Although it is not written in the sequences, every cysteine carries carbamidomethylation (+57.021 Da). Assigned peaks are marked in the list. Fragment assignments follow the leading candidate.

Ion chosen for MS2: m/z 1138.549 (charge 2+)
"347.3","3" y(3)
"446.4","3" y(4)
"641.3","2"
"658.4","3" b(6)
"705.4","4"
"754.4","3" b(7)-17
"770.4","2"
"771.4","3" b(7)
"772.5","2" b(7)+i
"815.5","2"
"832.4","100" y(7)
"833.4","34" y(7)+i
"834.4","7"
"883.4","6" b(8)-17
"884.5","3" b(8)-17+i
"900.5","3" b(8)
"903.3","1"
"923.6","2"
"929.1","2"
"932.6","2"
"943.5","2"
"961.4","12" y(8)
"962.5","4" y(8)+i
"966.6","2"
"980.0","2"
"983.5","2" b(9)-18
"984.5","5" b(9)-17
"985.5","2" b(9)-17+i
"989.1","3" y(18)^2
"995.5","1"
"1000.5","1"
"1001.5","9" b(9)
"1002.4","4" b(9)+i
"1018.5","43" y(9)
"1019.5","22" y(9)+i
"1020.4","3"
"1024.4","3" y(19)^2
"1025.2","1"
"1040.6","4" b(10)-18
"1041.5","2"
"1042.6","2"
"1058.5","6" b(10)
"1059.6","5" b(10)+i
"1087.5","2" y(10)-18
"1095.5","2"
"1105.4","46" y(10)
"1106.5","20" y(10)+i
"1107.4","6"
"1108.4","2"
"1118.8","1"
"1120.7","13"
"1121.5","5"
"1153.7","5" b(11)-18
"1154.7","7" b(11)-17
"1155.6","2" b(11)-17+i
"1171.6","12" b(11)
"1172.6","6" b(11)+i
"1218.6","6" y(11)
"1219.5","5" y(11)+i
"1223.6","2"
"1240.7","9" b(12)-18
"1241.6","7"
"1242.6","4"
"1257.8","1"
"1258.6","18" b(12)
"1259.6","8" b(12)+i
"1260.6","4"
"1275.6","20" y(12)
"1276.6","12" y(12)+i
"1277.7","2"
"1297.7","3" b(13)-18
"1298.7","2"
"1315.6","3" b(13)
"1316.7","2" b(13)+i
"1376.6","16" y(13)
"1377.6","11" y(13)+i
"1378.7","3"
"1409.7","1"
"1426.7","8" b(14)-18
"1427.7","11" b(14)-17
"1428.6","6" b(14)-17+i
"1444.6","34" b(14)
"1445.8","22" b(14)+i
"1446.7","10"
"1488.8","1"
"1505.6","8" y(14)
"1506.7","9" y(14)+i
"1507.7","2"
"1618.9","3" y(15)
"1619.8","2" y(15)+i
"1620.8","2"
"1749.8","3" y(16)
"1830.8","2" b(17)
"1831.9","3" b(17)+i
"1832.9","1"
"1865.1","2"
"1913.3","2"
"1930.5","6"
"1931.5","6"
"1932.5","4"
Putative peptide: DIALNMLETGLSGEPCEVTAR, 0.99
Matched intensity: 82%; Cleavages seen: 14 of 20; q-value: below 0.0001; Precursor neutral mass: 2275.083 Da; Stretches of unproven order: D1-I2, L4-N5, P15-E17, T19-R21

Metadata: Source organism: Magallana gigas. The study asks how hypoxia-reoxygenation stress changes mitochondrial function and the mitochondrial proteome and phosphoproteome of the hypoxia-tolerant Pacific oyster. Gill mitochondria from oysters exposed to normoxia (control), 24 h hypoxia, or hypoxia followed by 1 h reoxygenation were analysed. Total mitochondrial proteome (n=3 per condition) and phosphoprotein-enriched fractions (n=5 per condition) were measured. Experimental condition: material: gill mitochondria; extract: phosphoprotein-enriched mitochondrial proteins. Proteins were cut into peptides with trypsin. Fragment m/z values are accurate only to about 0.5.